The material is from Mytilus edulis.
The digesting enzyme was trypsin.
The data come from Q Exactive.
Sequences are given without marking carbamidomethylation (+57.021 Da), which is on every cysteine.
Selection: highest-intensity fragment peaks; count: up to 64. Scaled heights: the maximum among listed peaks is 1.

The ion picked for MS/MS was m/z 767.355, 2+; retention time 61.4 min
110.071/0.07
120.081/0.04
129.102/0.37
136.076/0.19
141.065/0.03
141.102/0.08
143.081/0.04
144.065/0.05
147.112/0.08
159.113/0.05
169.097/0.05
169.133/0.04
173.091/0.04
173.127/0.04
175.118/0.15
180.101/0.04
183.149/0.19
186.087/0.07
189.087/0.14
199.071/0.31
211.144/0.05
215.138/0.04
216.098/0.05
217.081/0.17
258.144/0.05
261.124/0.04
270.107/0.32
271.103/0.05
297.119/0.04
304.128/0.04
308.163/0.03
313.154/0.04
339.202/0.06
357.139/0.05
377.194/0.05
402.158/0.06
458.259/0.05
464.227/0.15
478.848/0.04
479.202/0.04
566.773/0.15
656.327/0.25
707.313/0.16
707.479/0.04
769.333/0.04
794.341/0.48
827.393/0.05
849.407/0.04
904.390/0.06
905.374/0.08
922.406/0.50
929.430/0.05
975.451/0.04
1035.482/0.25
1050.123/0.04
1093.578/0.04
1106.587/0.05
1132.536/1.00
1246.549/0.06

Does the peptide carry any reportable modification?
No.

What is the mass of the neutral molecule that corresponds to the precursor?
Using (m/z − 1.00728) × 2, the mass is 1532.695 Da.

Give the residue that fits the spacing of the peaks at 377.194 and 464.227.
Peak-to-peak difference 87.033; matches serine (S), residue mass 87.032.

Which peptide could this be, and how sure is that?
{"DTANPLQSNESMAR": 0.99}

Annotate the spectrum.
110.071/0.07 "unknown"
120.081/0.04 "unknown"
129.102/0.37 "unknown"
136.076/0.19 "unknown"
141.065/0.03 "unknown"
141.102/0.08 "unknown"
143.081/0.04 "unknown"
144.065/0.05 "unknown"
147.112/0.08 "unknown"
159.113/0.05 "unknown"
169.097/0.05 "unknown"
169.133/0.04 "unknown"
173.091/0.04 "internal TA"
173.127/0.04 "unknown"
175.118/0.15 "y1"
180.101/0.04 "unknown"
183.149/0.19 "internal PL-28"
186.087/0.07 "internal AN"
189.087/0.14 "a2"
199.071/0.31 "b2-18"
211.144/0.05 "internal PL"
215.138/0.04 "unknown"
216.098/0.05 "internal QS"
217.081/0.17 "b2"
258.144/0.05 "unknown"
261.124/0.04 "unknown"
270.107/0.32 "b3-18"
271.103/0.05 "unknown"
297.119/0.04 "unknown"
304.128/0.04 "unknown"
308.163/0.03 "unknown"
313.154/0.04 "unknown"
339.202/0.06 "internal PLQ"
357.139/0.05 "unknown"
377.194/0.05 "y3"
402.158/0.06 "b4"
458.259/0.05 "unknown"
464.227/0.15 "y4"
478.848/0.04 "unknown"
479.202/0.04 "unknown"
566.773/0.15 "y10^2"
656.327/0.25 "unknown"
707.313/0.16 "y6"
707.479/0.04 "unknown"
769.333/0.04 "unknown"
794.341/0.48 "y7"
827.393/0.05 "b8"
849.407/0.04 "unknown"
904.390/0.06 "y8-18"
905.374/0.08 "y8-17"
922.406/0.50 "y8"
929.430/0.05 "unknown"
975.451/0.04 "unknown"
1035.482/0.25 "y9"
1050.123/0.04 "unknown"
1093.578/0.04 "unknown"
1106.587/0.05 "unknown"
1132.536/1.00 "y10"
1246.549/0.06 "unknown"

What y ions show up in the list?
y1, y3, y4, y6, y7, y8, y9 and y10.